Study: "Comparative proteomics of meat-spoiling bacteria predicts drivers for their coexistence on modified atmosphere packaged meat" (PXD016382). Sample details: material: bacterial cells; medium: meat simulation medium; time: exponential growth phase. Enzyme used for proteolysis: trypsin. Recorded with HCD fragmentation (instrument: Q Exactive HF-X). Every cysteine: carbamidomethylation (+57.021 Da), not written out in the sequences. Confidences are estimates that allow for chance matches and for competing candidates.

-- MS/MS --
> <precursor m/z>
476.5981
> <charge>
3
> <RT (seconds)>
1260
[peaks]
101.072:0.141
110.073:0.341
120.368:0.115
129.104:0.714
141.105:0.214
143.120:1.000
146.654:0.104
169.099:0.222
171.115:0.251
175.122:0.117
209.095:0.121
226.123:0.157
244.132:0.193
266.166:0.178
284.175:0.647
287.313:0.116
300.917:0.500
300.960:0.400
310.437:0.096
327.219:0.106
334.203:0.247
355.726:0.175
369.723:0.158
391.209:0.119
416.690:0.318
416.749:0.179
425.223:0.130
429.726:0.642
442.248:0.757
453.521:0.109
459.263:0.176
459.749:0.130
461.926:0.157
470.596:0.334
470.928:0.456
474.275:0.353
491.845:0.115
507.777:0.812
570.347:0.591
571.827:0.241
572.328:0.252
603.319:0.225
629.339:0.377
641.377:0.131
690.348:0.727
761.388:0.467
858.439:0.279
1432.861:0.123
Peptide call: RAVDKPASETTPR 99%
Monoisotopic mass: 1426.7528 Da; Mass error: +13.7 ppm; Intensity explained: 39%; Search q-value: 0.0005; From protein: S1 domain-containing RNA-binding protein (RAK27_04210, A0AAW9JZX4); Protein positions: 75-87; Protein's organism: Carnobacterium maltaromaticum; Order taken from the database: R1-V3, T10-P12
Annotated peaks: 175.122: y1, 327.219: b3, 334.203: b6²⁺, 369.723: b7²⁺, 425.223: b4-NH3, 429.726: y8²⁺, 442.248: b4, 470.596: parent-H2O³⁺, 470.928: parent-NH3³⁺, 474.275: y4, 570.347: b5, 603.319: y5, 690.348: y6, 761.388: y7, 858.439: y8